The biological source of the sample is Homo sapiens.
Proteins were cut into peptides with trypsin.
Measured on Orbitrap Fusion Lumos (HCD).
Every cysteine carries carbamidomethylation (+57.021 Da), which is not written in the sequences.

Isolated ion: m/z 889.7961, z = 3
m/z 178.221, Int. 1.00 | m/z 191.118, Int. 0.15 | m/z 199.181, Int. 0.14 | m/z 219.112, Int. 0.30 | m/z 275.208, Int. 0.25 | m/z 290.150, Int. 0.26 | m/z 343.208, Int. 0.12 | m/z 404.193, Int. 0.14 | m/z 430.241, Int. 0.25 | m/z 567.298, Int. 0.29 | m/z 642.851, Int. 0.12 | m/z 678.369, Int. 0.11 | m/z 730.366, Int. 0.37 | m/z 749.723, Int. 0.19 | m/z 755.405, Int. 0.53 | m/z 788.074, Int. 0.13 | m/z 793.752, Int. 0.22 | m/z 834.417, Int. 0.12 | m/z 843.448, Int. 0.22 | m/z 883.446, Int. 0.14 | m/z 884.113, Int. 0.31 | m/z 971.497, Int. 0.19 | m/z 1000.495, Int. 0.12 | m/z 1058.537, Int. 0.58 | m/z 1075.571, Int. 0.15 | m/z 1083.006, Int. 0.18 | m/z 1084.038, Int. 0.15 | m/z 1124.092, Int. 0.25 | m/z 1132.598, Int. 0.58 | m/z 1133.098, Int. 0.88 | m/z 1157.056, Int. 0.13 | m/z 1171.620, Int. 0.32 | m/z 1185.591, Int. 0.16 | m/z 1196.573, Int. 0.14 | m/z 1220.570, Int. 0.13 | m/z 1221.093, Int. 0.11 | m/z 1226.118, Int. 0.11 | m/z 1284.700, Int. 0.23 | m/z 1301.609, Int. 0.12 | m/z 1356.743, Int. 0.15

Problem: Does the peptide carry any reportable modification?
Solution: Yes: a diglycine remnant of ubiquitin on K9.

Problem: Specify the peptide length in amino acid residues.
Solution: Length: 23 residues.

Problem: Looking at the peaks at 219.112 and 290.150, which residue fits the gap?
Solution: With a residue mass of 71.037, alanine (A) matches the gap of 71.038.

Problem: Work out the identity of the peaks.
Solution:
- 191.118: a2
- 219.112: b2
- 290.150: b3
- 343.208: y3
- 404.193: b4
- 430.241: y4
- 567.298: y5
- 642.851: y11^2
- 678.369: y12^2
- 730.366: y6
- 843.448: y7
- 884.113: precursor-NH3^3
- 971.497: y8
- 1058.537: y9
- 1075.571: y18-NH3^2
- 1124.092: y19-NH3^2
- 1132.598: y19^2
- 1133.098: y19^2 13C
- 1171.620: y10
- 1284.700: y11

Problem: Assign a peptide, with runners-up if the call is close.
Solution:
* FAANPNQNK(gg)NVALLSQLYHSPAR | 0.99

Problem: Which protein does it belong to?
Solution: ELAV-like protein 1 (ELAVL1, Q15717), residues 183 to 205.

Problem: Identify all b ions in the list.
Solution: b2, b3 and b4.

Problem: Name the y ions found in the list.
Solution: y3, y4, y5, y6, y7, y8, y9, y10, y11, y12 and y19.